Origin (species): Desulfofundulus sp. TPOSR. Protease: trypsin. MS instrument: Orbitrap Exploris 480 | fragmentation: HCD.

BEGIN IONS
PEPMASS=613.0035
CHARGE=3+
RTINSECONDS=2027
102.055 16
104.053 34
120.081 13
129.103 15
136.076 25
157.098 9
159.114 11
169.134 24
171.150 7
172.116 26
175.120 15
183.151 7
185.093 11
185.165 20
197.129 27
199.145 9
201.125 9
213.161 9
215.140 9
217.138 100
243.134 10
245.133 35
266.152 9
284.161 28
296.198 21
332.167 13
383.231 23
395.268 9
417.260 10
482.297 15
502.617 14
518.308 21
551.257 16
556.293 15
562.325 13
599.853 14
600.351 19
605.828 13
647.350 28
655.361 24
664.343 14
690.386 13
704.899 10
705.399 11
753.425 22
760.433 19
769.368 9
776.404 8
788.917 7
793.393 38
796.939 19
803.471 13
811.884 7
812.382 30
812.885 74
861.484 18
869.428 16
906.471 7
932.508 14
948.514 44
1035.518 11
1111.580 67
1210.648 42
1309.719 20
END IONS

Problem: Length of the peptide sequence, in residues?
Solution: 17 residues long.

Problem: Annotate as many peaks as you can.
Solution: 175.120 y1 +R | 417.260 y4 +GGK | 518.308 y5 +T | 647.350 y6 +E | 760.433 y7 +L | 861.484 y8 +T | 948.514 y9 +S | 1111.580 y10 +Y | 556.293 y10²⁺ | 1210.648 y11 +V | 605.828 y11²⁺ | 1309.719 y12 +V | 655.361 y12²⁺ | 704.899 y13²⁺ +V | 753.425 y14²⁺ +P | 502.617 y14³⁺ | 796.939 y15²⁺ +S | 245.133 b2 +ML | 332.167 b3 +S | 217.138 a2 | 157.098 int. SP-CO | 169.134 int. PV-CO | 171.150 int. VV-CO | 185.093 int. SP | 197.129 int. PV | 199.145 int. VV | 201.125 int. LS | 215.140 int. TL | 243.134 int. LE | 266.152 int. SPV-H2O | 284.161 int. SPV | 296.198 int. PVV | 383.231 int. SPVV | 395.268 int. PVVV | 102.055 imm. E | 104.053 imm. M | 136.076 imm. Y | 705.399 y13²⁺ iso1

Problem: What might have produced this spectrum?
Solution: MLSPVVVYSTLETGGKR, probability 99%